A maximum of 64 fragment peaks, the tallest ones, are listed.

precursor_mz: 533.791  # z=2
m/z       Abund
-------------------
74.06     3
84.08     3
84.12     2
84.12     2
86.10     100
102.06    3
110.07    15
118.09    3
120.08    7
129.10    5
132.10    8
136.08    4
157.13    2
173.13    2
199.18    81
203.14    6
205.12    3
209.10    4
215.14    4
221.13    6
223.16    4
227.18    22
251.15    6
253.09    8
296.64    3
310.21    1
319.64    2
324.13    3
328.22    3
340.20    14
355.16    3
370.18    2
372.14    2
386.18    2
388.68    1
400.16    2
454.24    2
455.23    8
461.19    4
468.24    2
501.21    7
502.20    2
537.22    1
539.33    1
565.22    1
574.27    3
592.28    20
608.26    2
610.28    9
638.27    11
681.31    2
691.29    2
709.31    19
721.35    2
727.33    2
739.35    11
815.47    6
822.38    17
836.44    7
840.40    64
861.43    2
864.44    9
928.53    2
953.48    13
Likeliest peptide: LITFHDHAL (prob. 99%)
Chemical formula: C50H75N13O13
Matched intensity: 80%
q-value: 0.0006
Source protein: Cytochrome c oxidase subunit 2 (MT-CO2, P00403)
Taxon: Homo sapiens
Neutral mass: 1065.567 Da
Marked peaks:
m/z 132.10: y1
m/z 203.14: y2
m/z 340.20: y3
m/z 455.23: y4
m/z 592.28: y5
m/z 296.64: y5(2+)
m/z 739.35: y6
m/z 370.18: y6(2+)
m/z 840.40: y7
m/z 953.48: y8
m/z 227.18: b2
m/z 328.22: b3
m/z 864.44: b7
m/z 468.24: b8(2+)
m/z 574.27: y5-H2O
m/z 721.35: y6-H2O
m/z 822.38: y7-H2O
m/z 310.21: b3-H2O
m/z 199.18: a2
m/z 836.44: a7
m/z 209.10: int HA
m/z 215.14: int IT
m/z 253.09: int HD
m/z 324.13: int DHA
m/z 386.18: int TFH
m/z 400.16: int FHD
m/z 461.19: int HDHA
m/z 501.21: int TFHD
m/z 537.22: int FHDH
m/z 74.06: imm(T)
m/z 86.10: imm(L/I)
m/z 110.07: imm(H)
m/z 120.08: imm(F)

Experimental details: Sample source (organism): Homo sapiens. Sample conditions: extract: MHC class I immunoprecipitated peptides. Which protease was used? None; the peptides were measured undigested. Spectrometer: orbitrap.